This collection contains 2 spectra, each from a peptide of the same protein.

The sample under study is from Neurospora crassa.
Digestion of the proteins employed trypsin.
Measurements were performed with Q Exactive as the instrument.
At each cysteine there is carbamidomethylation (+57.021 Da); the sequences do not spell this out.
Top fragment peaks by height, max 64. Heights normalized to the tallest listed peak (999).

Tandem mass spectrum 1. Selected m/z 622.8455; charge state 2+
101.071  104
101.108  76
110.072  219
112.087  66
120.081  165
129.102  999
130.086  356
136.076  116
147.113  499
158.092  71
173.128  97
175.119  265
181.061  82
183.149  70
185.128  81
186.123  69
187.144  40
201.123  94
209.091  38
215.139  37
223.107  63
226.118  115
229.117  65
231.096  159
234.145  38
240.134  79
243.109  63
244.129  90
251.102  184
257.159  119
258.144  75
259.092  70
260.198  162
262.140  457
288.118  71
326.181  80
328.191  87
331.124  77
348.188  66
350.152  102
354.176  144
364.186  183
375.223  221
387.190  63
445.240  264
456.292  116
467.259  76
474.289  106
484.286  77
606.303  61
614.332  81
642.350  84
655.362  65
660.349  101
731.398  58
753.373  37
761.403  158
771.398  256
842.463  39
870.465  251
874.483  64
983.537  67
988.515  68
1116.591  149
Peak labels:
101.108: a1
129.102: y1-H2O
130.086: y1-NH3
147.113: y1
186.123: b2
187.144: internal IT-CO
201.123: internal EV-CO
215.139: internal IT
229.117: internal EV
240.134: b3-NH3
243.109: internal GAN
244.129: y2-H2O
257.159: b3
262.140: y2
288.118: internal TGE
354.176: b4-NH3
375.223: y3
456.292: a5
467.259: b5-NH3
474.289: y4
484.286: b5
614.332: precursor-NH3 2+
642.350: b7
660.349: y6
761.403: y7
771.398: b8
870.465: b9
874.483: y8
983.537: b10
988.515: y9
1116.591: y11
Interpretation: KGANITGEVLDK
Conf.: 99%

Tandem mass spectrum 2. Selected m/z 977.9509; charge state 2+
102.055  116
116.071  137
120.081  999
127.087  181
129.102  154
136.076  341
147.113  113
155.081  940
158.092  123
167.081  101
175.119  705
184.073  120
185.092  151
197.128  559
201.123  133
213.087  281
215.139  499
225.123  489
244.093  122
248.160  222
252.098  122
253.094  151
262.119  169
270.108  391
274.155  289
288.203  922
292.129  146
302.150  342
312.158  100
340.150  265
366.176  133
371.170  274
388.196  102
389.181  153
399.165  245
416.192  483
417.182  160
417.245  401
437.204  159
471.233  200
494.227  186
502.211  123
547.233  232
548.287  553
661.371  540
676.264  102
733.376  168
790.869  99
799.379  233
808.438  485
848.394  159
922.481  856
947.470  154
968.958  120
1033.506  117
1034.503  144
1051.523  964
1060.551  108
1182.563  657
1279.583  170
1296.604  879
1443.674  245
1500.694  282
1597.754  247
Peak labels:
102.055: a1
120.081: F immonium
127.087: internal PG-CO
155.081: internal PG
158.092: y1-NH3
175.119: y1
185.092: internal DP-CO
213.087: internal DP
215.139: a2
225.123: b2-H2O
244.093: internal EN
262.119: internal FN
270.108: internal DPG
288.203: y2
302.150: internal PGF
340.150: b3-H2O
416.192: internal PGFN
417.245: y3
437.204: b4-H2O
494.227: b5-H2O
547.233: internal PGFNM
548.287: y4
661.371: y5
790.869: y13-NH3 2+
799.379: y13 2+
808.438: y6
922.481: y7
968.958: precursor-H2O 2+
1033.506: y8-H2O
1034.503: y8-NH3
1051.523: y8
1182.563: y9
1279.583: y10-NH3
1296.604: y10
1443.674: y11
1500.694: y12
1597.754: y13
Interpretation: ELDPGFNMENFLMELR
Conf.: 99%

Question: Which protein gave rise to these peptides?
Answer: Mitochondrial import inner membrane translocase subunit TIM44 (tim44, Q1K930).

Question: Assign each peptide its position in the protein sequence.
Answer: KGANITGEVLDK (232-243), ELDPGFNMENFLMELR (375-390).

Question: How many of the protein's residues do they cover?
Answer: The covered part amounts to 28 of 526 residues (5%).